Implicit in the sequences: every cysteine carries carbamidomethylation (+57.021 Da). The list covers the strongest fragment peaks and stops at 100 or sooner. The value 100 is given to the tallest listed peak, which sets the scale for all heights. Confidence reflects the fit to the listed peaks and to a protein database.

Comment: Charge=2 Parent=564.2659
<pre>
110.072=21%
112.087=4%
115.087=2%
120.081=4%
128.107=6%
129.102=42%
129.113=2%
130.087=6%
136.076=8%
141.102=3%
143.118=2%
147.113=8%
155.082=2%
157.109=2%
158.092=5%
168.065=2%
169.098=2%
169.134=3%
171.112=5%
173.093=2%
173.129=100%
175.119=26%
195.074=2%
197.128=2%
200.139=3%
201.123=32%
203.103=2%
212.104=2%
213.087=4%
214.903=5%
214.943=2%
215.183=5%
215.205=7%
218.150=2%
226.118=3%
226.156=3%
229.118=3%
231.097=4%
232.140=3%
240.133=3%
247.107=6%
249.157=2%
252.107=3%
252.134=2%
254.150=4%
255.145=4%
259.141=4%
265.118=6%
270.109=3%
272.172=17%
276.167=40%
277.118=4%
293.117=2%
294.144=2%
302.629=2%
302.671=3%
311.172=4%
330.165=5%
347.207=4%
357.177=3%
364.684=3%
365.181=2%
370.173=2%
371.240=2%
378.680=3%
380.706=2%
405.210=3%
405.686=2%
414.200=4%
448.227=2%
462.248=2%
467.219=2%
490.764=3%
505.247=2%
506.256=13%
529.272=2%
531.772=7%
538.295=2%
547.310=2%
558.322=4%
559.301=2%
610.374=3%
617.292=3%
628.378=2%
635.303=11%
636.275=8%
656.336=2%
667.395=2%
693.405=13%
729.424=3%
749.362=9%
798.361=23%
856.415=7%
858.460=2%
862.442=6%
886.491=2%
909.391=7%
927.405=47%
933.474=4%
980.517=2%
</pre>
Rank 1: TVEYETETR
Estimated confidence: 0.99
Could also be: none
PTMs: none; Monoisotopic mass: 1126.5142 Da; Share of listed intensity explained: 51%; Bonds covered: 7 of 8; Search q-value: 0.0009; Peptide ends: one end was not made by the enzyme; Residues whose order the peaks leave open: T1-V2
What each peak is:
a2 173.13
y7 927.41
y2 276.17
b2 201.12
y1 175.12
y6 798.36
y4 506.26
y5 635.30
Imm-Y 136.08
y7-H2O 909.39
y1-NH3 158.09
b3 330.17
internal-ET 231.10
Imm-R-NH3 112.09
y2-NH3 259.14
internal-ET-H2O 213.09
y5-H2O 617.29
y3 405.21
internal-VE 229.12
y1-H2O 157.11
Imm-R 129.11
internal-ET-CO 203.10

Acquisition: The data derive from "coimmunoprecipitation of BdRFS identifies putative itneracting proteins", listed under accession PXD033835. In terms of species, the sample is from Brachypodium distachyon. Sample conditions: material: leaf; health: healthy; extract: co-immunoprecipitation eluate, in-gel trypsin digest. The peptides result from digestion with trypsin. MS instrument: Q Exactive HF | fragmentation: HCD.